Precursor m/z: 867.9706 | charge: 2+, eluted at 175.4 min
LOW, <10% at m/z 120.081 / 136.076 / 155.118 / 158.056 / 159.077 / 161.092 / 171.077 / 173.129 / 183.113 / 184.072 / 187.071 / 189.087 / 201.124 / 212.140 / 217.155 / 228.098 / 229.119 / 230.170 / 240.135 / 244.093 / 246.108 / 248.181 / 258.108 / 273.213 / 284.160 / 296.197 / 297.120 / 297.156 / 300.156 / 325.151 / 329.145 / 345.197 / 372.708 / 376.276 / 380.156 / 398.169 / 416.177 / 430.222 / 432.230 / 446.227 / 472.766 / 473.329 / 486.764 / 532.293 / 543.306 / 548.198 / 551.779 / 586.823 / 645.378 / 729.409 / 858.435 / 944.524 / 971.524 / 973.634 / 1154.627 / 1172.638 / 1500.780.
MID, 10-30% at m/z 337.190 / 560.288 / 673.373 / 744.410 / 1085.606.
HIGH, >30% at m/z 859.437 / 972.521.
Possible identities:
1. [TMT6plex]-DSQIADILSTSGTVV 99%
Elemental formula: C71[13C]4H128N17[15N]O28
Theoretical neutral mass: 1733.9250 Da
Intensity explained: 72%
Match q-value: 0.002
Observed mass: 1733.927 Da
Annotated peaks: GT internal (159.077) | ST-CO internal (161.092) | ST-H2O internal (171.077) | LS-CO internal (173.129) | LS-H2O internal (183.113) | AD internal (187.071) | ST internal (189.087) | LS internal (201.124) | y2 (217.155) | TSG-H2O internal (228.098) | DI internal (229.119) | intact tag (230.170) | TSG internal (246.108) | IAD internal (300.156) | b1 (345.197) | b2 (432.230) | a3 (532.293) | b3 (560.288) | a4 (645.378) | b4 (673.373) | b5 (744.410) | b6 (859.437) | a7 (944.524) | b7 (972.521) | b8 (1085.606) | b9-H2O (1154.627) | b9 (1172.638) | b13-H2O (1500.780)

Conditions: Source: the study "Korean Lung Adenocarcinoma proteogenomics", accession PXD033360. Material from Homo sapiens was analysed. Recorded for this sample: material: lung tissue; clinical group: never-smoker lung adenocarcinoma without EGFR or ALK alteration; extract: tryptic peptides, high-pH reversed-phase fraction, global proteome; fraction: 10. Protease used: trypsin. How were the spectra acquired? On Q Exactive, using HCD.